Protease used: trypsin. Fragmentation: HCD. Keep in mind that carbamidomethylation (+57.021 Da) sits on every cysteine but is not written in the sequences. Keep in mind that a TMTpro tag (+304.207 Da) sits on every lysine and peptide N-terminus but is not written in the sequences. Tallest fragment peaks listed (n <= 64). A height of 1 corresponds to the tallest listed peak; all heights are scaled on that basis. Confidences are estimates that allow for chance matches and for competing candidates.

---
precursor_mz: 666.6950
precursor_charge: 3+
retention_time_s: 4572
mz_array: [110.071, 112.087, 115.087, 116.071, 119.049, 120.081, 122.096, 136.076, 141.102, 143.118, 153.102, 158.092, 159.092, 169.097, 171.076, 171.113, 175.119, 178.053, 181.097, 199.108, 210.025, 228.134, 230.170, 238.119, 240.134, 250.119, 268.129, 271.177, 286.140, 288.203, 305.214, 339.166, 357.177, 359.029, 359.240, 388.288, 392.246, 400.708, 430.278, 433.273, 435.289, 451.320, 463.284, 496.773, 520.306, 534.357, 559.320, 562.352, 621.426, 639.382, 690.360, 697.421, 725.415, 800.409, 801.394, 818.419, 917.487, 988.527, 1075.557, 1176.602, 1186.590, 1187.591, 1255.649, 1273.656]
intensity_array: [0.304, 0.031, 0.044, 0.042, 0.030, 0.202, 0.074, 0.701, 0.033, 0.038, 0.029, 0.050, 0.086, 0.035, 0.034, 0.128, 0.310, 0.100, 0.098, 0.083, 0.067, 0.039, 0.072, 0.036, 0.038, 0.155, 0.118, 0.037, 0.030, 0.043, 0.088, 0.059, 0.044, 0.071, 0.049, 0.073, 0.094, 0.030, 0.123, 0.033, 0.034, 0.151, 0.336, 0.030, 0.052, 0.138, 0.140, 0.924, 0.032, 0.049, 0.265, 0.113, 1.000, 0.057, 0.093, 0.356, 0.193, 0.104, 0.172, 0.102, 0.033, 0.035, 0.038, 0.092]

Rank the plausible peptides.
SAVYPTSAVQMEAALR, probability 0.99

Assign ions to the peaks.
725.415 b4+
562.352 b3+
136.076 imm Y
818.419 y7+
463.284 b2+
175.119 y1+
690.360 y6+
917.487 y8+
1075.557 y10+
559.320 y5+
534.357 a3+
171.113 int AV
430.278 y4+
268.129 int PTS-H2O
697.421 a4+
988.527 y9+
1176.602 y11+
181.097 int PT-H2O
392.246 b1+
801.394 y7-NH3+
1273.656 y12+
305.214 cleaved tag
199.108 int PT
800.409 y7-H2O+
158.092 y1-NH3+
359.240 y3+
357.177 int PTSA
288.203 y2+
228.134 int VQ
1255.649 y12-H2O+
143.118 int AV-CO
271.177 y2-NH3+
435.289 a2+
112.087 imm R-NH3
400.708 y7-H2O++
286.140 int PTS